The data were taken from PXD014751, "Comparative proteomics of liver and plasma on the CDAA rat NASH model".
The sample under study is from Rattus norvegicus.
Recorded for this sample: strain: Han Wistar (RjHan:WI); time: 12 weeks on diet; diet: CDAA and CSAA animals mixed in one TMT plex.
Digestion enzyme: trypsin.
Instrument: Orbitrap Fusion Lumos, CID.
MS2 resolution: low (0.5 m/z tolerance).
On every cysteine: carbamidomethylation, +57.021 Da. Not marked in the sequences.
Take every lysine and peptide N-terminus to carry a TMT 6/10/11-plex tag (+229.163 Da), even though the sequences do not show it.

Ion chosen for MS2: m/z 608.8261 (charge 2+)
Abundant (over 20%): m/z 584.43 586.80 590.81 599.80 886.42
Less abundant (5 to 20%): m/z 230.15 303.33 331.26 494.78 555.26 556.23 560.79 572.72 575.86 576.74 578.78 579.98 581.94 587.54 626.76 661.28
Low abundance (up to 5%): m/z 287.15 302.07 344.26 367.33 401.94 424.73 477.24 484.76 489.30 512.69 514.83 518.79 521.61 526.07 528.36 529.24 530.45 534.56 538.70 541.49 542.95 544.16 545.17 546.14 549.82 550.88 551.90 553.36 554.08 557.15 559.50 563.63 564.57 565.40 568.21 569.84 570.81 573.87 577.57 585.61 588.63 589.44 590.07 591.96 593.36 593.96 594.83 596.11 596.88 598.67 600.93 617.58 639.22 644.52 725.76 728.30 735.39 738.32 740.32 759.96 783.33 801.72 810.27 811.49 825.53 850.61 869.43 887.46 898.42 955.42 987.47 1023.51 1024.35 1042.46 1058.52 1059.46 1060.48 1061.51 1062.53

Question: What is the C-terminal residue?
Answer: R = arginine.

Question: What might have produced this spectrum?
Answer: TPQPSASGSR [0.99]

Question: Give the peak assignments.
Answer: [(599.80, "p-H2O 2+"), (886.42, "y9"), (331.26, "b1"), (661.28, "y7"), (556.23, "b3"), (303.33, "a1"), (887.46, "y9 isotope"), (1042.46, "b9"), (740.32, "b5"), (477.24, "y5"), (557.15, "b3 isotope")]

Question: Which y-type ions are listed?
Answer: y5, y7 and y9.

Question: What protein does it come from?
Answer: Transmembrane protein 238 (Tmem190, D4A5Y0), residues 145 to 154.